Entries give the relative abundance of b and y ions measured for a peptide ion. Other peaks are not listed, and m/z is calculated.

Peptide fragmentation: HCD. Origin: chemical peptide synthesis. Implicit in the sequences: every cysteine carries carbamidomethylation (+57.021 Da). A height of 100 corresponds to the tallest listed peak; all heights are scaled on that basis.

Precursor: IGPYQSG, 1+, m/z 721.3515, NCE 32
#1 163.071 (4) "y2"
#2 171.113 (5) "b2"
#3 268.166 (43) "b3"
#4 291.130 (73) "y3"
#5 431.229 (20) "b4"
#6 454.193 (19) "y4"
#7 551.246 (100) "y5"
#8 559.287 (30) "b5"
#9 608.267 (54) "y6"
#10 646.320 (7) "b6"

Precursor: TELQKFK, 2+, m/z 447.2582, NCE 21
#1 147.113 (12) "y1"
#2 231.098 (84) "b2"
#3 294.181 (9) "y2"
#4 332.213 (13) "y5++"
#5 344.182 (9) "b3"
#6 396.734 (15) "y6++"
#7 422.276 (10) "y3"
#8 472.240 (6) "b4"
#9 550.335 (23) "y4"
#10 600.335 (3) "b5"
#11 663.419 (100) "y5"
#12 747.404 (9) "b6"
#13 792.461 (6) "y6"

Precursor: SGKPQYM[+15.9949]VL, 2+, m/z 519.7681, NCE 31
#1 132.102 (36) "y1"
#2 145.061 (7) "b2"
#3 231.170 (47) "y2"
#4 273.156 (13) "b3"
#5 331.169 (25) "b6++"
#6 370.208 (2) "b4"
#7 378.206 (7) "y3"
#8 404.687 (100) "b7++"
#9 454.221 (10) "b8++"
#10 498.267 (19) "b5"
#11 541.269 (3) "y4"
#12 661.330 (49) "b6"
#13 766.380 (12) "y6"
#14 808.366 (77) "b7"
#15 894.475 (3) "y7"
#16 907.434 (34) "b8"
#17 951.497 (1) "y8"

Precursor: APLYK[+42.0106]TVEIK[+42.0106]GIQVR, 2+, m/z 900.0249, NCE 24
#1 169.097 (10) "b2"
#2 175.119 (11) "y1"
#3 274.187 (11) "y2"
#4 282.181 (14) "b3"
#5 402.246 (39) "y3"
#6 445.245 (18) "b4"
#7 515.330 (5) "y4"
#8 572.352 (65) "y5"
#9 615.350 (50) "b5"
#10 716.398 (20) "b6"
#11 742.457 (57) "y6"
#12 759.438 (22) "y12++"
#13 815.466 (19) "b7"
#14 815.980 (4) "y13++"
#15 855.541 (39) "y7"
#16 864.506 (36) "y14++"
#17 944.509 (20) "b8"
#18 984.584 (71) "y8"
#19 1057.593 (24) "b9"
#20 1083.652 (47) "y9"
#21 1184.700 (100) "y10"
#22 1227.698 (23) "b10"
#23 1354.805 (45) "y11"
#24 1397.804 (18) "b12"
#25 1517.869 (25) "y12"
#26 1630.953 (5) "y13"

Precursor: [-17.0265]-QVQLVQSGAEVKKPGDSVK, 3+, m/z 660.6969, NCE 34
#1 147.113 (6) "y1"
#2 211.108 (14) "b2"
#3 246.181 (2) "y2"
#4 333.213 (8) "y3"
#5 339.166 (100) "b3"
#6 448.240 (1) "y4"
#7 452.250 (18) "b4"
#8 479.290 (2) "y9++"
#9 505.262 (1) "y5"
#10 543.811 (1) "y10++"
#11 551.319 (2) "b5"
#12 579.330 (2) "y11++"
#13 602.314 (27) "y6"
#14 607.841 (7) "y12++"
#15 651.357 (20) "y13++"
#16 715.386 (17) "y14++"
#17 730.409 (11) "y7"
#18 764.920 (17) "y15++"
#19 821.462 (6) "y16++"
#20 858.504 (8) "y8"
#21 957.573 (5) "y9"
#22 1086.615 (3) "y10"
#23 1157.652 (1) "y11"
#24 1214.674 (2) "y12"
#25 1301.706 (4) "y13"

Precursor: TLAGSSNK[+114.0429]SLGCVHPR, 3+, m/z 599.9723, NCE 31
#1 175.119 (5) "y1"
#2 215.139 (25) "b2"
#3 272.172 (20) "y2"
#4 286.176 (3) "b3"
#5 343.198 (4) "b4"
#6 409.231 (7) "y3"
#7 508.299 (3) "y4"
#8 584.306 (5) "y9++"
#9 641.328 (4) "y10++"
#10 668.330 (4) "y5"
#11 684.844 (4) "y11++"
#12 725.351 (21) "y6"
#13 728.360 (13) "y12++"
#14 756.870 (29) "y13++"
#15 792.389 (100) "y14++"
#16 838.435 (8) "y7"
#17 848.931 (6) "y15++"
#18 925.467 (15) "y8"

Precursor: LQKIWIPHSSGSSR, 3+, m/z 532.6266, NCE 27
#1 242.150 (43) "b2"
#2 359.167 (12) "y7++"
#3 370.245 (7) "b3"
#4 406.204 (3) "y4"
#5 407.694 (70) "y8++"
#6 464.236 (13) "y9++"
#7 483.329 (15) "b4"
#8 493.237 (13) "y5"
#9 508.806 (5) "b8++"
#10 552.322 (2) "b9++"
#11 557.275 (25) "y10++"
#12 580.269 (37) "y6"
#13 613.817 (35) "y11++"
#14 669.408 (7) "b5"
#15 677.865 (100) "y12++"
#16 717.327 (12) "y7"
#17 741.894 (5) "y13++"
#18 782.492 (8) "b6"
#19 814.380 (77) "y8"
#20 927.464 (7) "y9"
#21 1113.544 (5) "y10"